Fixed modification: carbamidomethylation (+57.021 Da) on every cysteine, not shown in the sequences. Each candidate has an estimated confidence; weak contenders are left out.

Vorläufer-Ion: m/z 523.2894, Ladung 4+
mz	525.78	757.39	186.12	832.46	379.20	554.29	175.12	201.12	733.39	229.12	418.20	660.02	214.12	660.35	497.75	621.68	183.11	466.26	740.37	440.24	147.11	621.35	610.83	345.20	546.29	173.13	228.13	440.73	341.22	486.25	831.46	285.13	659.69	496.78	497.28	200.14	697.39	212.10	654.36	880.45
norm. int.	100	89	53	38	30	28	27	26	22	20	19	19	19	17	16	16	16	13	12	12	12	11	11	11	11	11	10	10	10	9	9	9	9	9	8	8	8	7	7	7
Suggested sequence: LDSGKELHINLIPNKQDR (99%)
Modified residues: none | Molecular formula: C90H152N28O29 | Error: +0.2 ppm | Intensity explained: 60% | Cleavages seen: 11 of 17 | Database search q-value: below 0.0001 | Organism: Homo sapiens
Fragment annotation: 175.12 -> y1 | 186.12 -> internal-GK | 200.14 -> internal-IN-CO | 201.12 -> a2 | 212.10 -> internal-PN | 228.13 -> internal-IN | 229.12 -> b2 | 341.22 -> internal-INL | 379.20 -> y6^2+ | 418.20 -> y3 | 440.73 -> b8^2+ | 466.26 -> y16^4+ | 497.28 -> b9^2+ | 546.29 -> y4 | 554.29 -> b10^2+ | 610.83 -> b11^2+ | 621.35 -> y16^3+ | 659.69 -> y17^3+ | 660.02 -> y17^3+ M+1 | 660.35 -> y5 | 697.39 -> p^3+ | 740.37 -> y6-NH3 | 757.39 -> y6 | 880.45 -> b8

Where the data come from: The biological source of the sample is Homo sapiens. Experimental condition: strain: M9-ENL1; material: cell lysate; extract: neutravidin pull-down with biotinylated micheliolide probe. The digest was prepared with trypsin. Fragmentation: HCD; instrument: Q Exactive Plus.